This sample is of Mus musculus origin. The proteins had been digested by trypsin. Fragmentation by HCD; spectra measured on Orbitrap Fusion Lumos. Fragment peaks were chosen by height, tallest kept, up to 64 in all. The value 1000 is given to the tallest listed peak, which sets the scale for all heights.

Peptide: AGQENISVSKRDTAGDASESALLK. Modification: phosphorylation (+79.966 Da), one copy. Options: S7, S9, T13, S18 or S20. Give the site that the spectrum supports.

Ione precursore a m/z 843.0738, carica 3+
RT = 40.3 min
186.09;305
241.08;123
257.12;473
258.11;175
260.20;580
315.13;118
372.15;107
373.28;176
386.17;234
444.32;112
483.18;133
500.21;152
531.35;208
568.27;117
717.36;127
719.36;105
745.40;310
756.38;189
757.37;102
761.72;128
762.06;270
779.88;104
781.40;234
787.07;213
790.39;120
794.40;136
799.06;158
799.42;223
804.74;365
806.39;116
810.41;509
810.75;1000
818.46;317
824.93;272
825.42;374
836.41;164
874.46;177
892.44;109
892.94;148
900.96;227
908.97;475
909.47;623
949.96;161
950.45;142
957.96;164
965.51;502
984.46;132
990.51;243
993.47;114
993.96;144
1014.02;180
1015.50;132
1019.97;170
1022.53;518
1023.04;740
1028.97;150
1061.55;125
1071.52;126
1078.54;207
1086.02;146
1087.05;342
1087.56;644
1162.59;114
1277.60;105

The ions y16^2 at 824.93 and y17^2 at 874.46 fit S7 and not S9. With the modification on S7 there is a fit to y14^2 at 717.36, y16^2 at 824.93 and y17^2 at 874.46; with it on T13 there is not. S7, not S18, is consistent with y8 at 818.46, y16^2 at 824.93 and y10 at 990.51. S7 is the modified position, so the peptide reads AGQENIS[Phospho]VSKRDTAGDASESALLK.

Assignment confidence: firm
Annotation: {"y2": 260.20, "y3": 373.28, "y4": 444.32, "y5": 531.35, "y8": 818.46, "y10": 990.51, "y11": 1061.55, "y12": 1162.59, "y14^2": 717.36, "y16^2": 824.93, "y17^2": 874.46, "y18^2": 957.96, "y20^2": 1071.52, "b3": 257.12, "b4": 386.17, "b5": 500.21, "y18-H3PO4^2": 908.97, "y19-H3PO4^2": 965.51, "y20-H3PO4^2": 1022.53, "y21-H3PO4^2": 1087.05, "b5-NH3": 483.18, "b16-H3PO4^2": 806.39, "b21-H3PO4^2": 1028.97, "precursor-H3PO4^3": 810.41, "internal GQ": 186.09, "internal QE": 258.11, "internal GQE": 315.13, "internal QEN": 372.15, "precursor-H3PO4^3 M+1": 810.75, "y16^2 M+1": 825.42, "y18-H3PO4^2 M+1": 909.47, "y20-H3PO4^2 M+1": 1023.04, "y21-H3PO4^2 M+1": 1087.56}